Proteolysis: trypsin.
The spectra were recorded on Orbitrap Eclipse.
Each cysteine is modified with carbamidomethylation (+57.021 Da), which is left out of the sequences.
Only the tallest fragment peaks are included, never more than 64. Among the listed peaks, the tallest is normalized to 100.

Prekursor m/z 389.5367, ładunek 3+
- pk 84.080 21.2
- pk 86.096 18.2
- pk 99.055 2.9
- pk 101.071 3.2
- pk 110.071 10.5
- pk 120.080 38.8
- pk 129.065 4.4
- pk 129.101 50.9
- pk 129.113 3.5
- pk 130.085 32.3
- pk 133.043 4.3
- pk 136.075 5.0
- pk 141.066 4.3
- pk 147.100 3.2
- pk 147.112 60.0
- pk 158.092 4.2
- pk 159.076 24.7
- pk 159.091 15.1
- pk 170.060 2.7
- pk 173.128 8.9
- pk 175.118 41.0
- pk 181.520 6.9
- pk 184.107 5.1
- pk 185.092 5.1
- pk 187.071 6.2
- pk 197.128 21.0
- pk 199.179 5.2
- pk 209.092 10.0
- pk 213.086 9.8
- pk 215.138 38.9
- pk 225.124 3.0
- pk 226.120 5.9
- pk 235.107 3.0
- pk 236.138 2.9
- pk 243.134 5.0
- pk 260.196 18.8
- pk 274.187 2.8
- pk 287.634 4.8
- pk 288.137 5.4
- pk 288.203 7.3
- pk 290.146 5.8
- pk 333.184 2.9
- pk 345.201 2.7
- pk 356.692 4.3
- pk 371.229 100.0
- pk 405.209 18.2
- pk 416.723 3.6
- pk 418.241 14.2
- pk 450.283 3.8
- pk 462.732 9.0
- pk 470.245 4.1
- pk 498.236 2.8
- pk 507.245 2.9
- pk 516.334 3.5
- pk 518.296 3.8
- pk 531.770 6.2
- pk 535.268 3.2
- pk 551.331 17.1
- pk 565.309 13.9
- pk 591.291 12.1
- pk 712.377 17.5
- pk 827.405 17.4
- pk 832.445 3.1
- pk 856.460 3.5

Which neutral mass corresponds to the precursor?
Neutral mass = 3 × (m/z − 1.00728) = 1165.588 Da.

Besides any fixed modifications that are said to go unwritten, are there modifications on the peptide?
No, there is none to report.

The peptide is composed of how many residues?
Residues: 9.

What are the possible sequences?
NKPDFFKDR - 99%

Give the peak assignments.
- y1, 175.118
- y2, 290.146
- y3, 418.241
- y4, 565.309
- y5, 712.377
- y5++, 356.692
- y6, 827.405
- y7++, 462.732
- y1-NH3, 158.092
- b2-NH3, 226.120
- imm(K-NH3), 84.080
- imm(F), 120.080
- imm(R), 129.113

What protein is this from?
leucine--tRNA ligase (TGME49_292080, S8GI40), residues 574 to 582.